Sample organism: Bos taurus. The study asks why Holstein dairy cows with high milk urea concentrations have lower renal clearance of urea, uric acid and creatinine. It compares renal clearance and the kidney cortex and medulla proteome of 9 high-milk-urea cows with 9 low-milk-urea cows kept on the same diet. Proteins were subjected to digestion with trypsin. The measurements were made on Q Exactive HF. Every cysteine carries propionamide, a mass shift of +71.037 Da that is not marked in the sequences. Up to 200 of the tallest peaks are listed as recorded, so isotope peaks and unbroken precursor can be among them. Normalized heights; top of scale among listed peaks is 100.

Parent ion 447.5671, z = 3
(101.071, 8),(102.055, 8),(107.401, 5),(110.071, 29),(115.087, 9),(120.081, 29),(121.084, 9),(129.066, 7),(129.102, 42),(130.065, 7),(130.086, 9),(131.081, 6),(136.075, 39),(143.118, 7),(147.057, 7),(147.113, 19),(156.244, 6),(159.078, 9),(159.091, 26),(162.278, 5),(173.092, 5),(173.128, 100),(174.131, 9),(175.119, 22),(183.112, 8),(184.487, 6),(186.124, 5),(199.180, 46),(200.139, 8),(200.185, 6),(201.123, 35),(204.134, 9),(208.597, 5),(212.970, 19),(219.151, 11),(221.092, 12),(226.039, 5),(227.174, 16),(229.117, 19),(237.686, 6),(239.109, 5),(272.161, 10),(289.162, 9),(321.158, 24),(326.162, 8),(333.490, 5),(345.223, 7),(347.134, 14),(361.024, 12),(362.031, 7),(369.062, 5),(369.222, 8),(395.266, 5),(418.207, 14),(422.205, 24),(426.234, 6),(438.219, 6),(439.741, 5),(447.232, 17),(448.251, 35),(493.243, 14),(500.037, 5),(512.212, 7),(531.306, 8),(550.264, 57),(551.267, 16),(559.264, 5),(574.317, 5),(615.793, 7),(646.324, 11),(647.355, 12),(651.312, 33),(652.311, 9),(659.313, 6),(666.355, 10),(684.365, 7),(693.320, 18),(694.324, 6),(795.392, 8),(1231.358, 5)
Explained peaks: y1+ (147.113); y2+ (321.158); y3+ (422.205); y4+ (493.243); y5+ (550.264); y6+ (651.312); y6++ (326.162); b2+ (227.174); y1-H2O+ (129.102); y1-NH3+ (130.086); a2+ (199.180); Imm-Y (136.075); a2+ iso1 (200.185); y5+ iso1 (551.267); y6+ iso1 (652.311)
Plausible peptides:
#1 IIYGGSVTGATCK (prob. 99%)
Mods: only the fixed ones
Elemental formula: C58H97N15O19S
Calculated monoisotopic mass: 1339.6806 Da
Explained intensity: 32%
Bonds covered: 7 of 12
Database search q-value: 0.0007
Organism: Bos taurus
Neutral mass: 1339.679 Da
Order taken from the database: Y3-V7